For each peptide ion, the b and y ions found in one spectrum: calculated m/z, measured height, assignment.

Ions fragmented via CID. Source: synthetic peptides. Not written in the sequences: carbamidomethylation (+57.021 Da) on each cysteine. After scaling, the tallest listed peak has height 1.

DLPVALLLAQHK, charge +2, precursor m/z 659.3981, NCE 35
229.118[0.02] = b(2); 284.172[0.04] = y(2); 326.171[0.03] = b(3); 355.221[0.01] = y(6)++
412.230[0.05] = y(3); 425.239[0.03] = b(4); 447.282[0.06] = y(8)++; 483.267[0.24] = y(4)
496.277[0.09] = b(5); 545.343[1.00] = y(10)++; 586.345[0.03] = b(11)++; 596.352[0.25] = y(5)
601.885[0.19] = y(11)++; 609.361[0.15] = b(6); 709.436[0.23] = y(6); 722.445[0.13] = b(7)
822.520[0.19] = y(7); 835.529[0.11] = b(8); 893.557[0.22] = y(8); 906.566[0.08] = b(9)
992.625[0.04] = y(9); 1034.625[0.01] = b(10); 1089.678[0.11] = y(10); 1171.683[0.05] = b(11)
1202.762[0.01] = y(11)

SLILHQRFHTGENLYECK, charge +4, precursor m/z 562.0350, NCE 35
201.123[0.06] = b(2); 218.597[0.01] = y(3)++; 282.679[0.01] = b(5)++; 283.508[0.01] = b(7)+++
300.128[0.08] = y(4)++; 307.143[0.09] = y(2); 314.207[0.05] = b(3); 346.708[0.01] = b(6)++
356.670[0.03] = y(5)++; 378.217[0.02] = b(9)+++; 411.900[0.01] = b(10)+++; 413.692[0.04] = y(6)++
427.292[0.04] = b(4); 430.907[0.07] = b(11)+++; 436.186[0.22] = y(3); 466.543[0.02] = y(11)+++
478.213[0.04] = y(7)++; 498.293[0.09] = b(8)++; 506.724[0.10] = y(8)++; 511.936[0.29] = b(13)+++
518.577[0.10] = y(12)+++; 557.248[0.01] = y(9)++; 599.249[0.61] = y(4); 617.346[0.05] = b(10)++
625.777[0.05] = y(10)++; 692.409[0.13] = b(6); 699.311[0.03] = y(11)++; 700.342[0.03] = b(17)+++
710.378[0.12] = b(12)++; 712.333[0.14] = y(5); 720.034[0.08] = y(17)+++; 767.400[1.00] = b(13)++
823.942[0.43] = b(14)++; 826.376[0.04] = y(6); 841.391[0.02] = y(13)++; 848.510[0.02] = b(7)
955.419[0.02] = y(7); 966.463[0.01] = y(15)++; 969.995[0.01] = b(16)++; 995.578[0.01] = b(8)
1012.440[0.02] = y(8); 1023.005[0.02] = y(16)++; 1113.488[0.01] = y(9)

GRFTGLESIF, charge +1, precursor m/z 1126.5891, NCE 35
361.198[0.01] = b(3); 366.202[0.01] = y(3); 462.246[0.02] = b(4); 495.245[0.01] = y(4)
519.267[0.05] = b(5); 608.329[0.02] = y(5); 632.352[0.15] = b(6); 665.350[0.03] = y(6)
761.394[1.00] = b(7); 766.398[0.03] = y(7); 848.426[0.25] = b(8); 961.510[0.48] = b(9)
1069.568[0.03] = y(9)

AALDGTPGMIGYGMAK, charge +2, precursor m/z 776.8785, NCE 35
218.150[0.01] = y(2); 256.166[0.02] = b(3); 349.190[0.01] = y(3); 371.193[0.06] = b(4)
406.212[0.04] = y(4); 428.214[0.02] = b(5); 464.225[0.01] = y(9)++; 529.262[0.17] = b(6)
563.275[0.01] = y(11)++; 569.275[0.04] = y(5); 626.297[0.14] = y(6); 626.314[0.14] = b(7)
649.299[0.03] = y(13)++; 683.336[0.09] = b(8); 705.841[0.11] = y(14)++; 739.381[0.20] = y(7)
741.360[0.10] = y(15)++; 814.376[0.03] = b(9); 870.421[0.04] = y(8); 927.443[0.10] = y(9)
927.460[0.10] = b(10); 984.482[0.02] = b(11); 1024.495[1.00] = y(10); 1125.543[0.06] = y(11)
1147.545[0.04] = b(12); 1182.565[0.11] = y(12); 1204.567[0.01] = b(13); 1297.592[0.05] = y(13)
1335.607[0.02] = b(14); 1406.644[0.03] = b(15); 1410.676[0.01] = y(14)

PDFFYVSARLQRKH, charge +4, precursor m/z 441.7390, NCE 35
156.077[0.03] = y(1); 190.115[0.01] = y(4)+++; 213.087[0.04] = b(2); 227.810[0.01] = y(5)+++
279.844[0.01] = y(6)+++; 284.172[0.01] = y(2); 303.523[0.01] = y(7)+++; 332.533[0.08] = y(8)+++
341.211[0.01] = y(5)++; 360.155[0.05] = b(3); 365.556[0.13] = y(9)+++; 419.262[0.01] = y(6)++
419.911[0.04] = y(10)+++; 454.780[0.08] = y(7)++; 468.933[0.04] = y(11)+++; 494.261[0.01] = b(12)+++
498.297[1.00] = y(8)++; 507.224[0.15] = b(4); 517.956[0.19] = y(12)+++; 536.960[0.30] = b(13)+++
547.831[0.30] = y(9)++; 556.299[0.09] = y(13)+++; 568.331[0.01] = y(4); 598.809[0.01] = b(10)++
629.362[0.15] = y(10)++; 670.287[0.27] = b(5); 681.415[0.01] = y(5); 702.897[0.06] = y(11)++
769.356[0.01] = b(6); 776.431[0.01] = y(12)++; 833.944[0.01] = y(13)++